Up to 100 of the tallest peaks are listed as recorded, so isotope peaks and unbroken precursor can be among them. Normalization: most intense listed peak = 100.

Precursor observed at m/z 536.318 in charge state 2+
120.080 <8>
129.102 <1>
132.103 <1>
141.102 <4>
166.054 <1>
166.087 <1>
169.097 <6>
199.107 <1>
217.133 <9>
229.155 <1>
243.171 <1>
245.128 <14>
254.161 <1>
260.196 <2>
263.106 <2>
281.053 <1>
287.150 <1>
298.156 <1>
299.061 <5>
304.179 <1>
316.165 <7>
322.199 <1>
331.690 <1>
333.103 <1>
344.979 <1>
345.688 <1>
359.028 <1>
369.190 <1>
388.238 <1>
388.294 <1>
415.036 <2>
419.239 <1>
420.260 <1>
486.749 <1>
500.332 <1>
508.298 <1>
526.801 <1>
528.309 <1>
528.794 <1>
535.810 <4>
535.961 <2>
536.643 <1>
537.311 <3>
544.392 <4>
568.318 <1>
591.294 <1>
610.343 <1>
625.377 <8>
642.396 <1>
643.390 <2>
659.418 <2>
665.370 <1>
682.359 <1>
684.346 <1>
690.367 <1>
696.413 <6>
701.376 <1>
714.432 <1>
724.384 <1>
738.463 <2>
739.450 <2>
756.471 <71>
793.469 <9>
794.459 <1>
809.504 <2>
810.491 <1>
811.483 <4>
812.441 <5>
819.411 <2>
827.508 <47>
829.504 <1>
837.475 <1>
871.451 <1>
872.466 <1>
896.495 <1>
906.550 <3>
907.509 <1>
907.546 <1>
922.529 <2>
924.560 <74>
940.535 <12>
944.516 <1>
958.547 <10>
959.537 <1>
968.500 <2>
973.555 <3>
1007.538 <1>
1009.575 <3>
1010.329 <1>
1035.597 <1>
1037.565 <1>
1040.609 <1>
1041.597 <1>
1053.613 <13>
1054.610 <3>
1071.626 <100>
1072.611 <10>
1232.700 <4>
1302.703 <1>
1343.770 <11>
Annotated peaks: y1 (132.10), y2 (260.20), y3 (388.29), y4 (544.39), y5 (659.42), y6 (756.47), y7 (827.51), y8 (924.56), b2 (245.13), b3 (316.17), b6 (684.35), b7 (812.44), b8 (940.54), y2-NH3 (243.17), y5-NH3 (642.40), y6-H2O (738.46), y6-NH3 (739.45), y7-H2O (809.50), y8-H2O (906.55), b3-H2O (298.16), b8-H2O (922.53), a2 (217.13), parent (1071.63), int PA-CO (141.10), int PA (169.10), int PDR (369.19), int PDRKK (625.38), int PAPDRK (665.37), immonium F (120.08), y8-H2O isotope (907.55)
Peptide: FPAPDRKKL - near certain, 99%
Formula: C50H82N14O12
Theoretical neutral mass: 1070.6237 Da
Bond coverage: 8 of 8
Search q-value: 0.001
From protein: Protein strawberry notch homolog 1 (SBNO1, A3KN83)
Protein's organism: Homo sapiens
Residues the ladder does not order: none

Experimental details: Sample species: Homo sapiens. Experimental condition: strain: C1R.B*07:02; material: B-lymphoblastoid cells; genotype: transfected with HLA-B*07:02; treatment: uninfected; extract: HLA class I peptides immunopurified with W6/32 antibody; fraction: pool 1. No protease step here; the peptides were measured undigested. Measured on Q Exactive.